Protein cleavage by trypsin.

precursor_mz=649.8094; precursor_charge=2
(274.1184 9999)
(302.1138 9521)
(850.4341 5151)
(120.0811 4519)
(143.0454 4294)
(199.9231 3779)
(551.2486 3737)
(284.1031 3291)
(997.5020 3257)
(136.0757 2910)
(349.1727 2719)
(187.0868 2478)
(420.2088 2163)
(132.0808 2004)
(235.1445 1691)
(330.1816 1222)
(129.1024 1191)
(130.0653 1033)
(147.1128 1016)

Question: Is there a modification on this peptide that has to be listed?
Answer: No reportable modification.

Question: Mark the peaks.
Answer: 147.1128 y1, 349.1727 y3, 420.2088 y4, 551.2486 y5, 850.4341 y8, 997.5020 y9, 302.1138 b2, 129.1024 y1-H2O, 284.1031 b2-H2O, 274.1184 a2, 120.0811 imm. F

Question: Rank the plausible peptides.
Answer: DWFSIVMASDK
Estimated probability: 99%
Could also be: none in contention

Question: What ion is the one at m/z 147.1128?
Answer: The peak at m/z 147.1128 comes from y1, that is, the last residue (K), charge 1+.

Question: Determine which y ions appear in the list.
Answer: y1, y3, y4, y5, y8 and y9.

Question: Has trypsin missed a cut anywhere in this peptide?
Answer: None.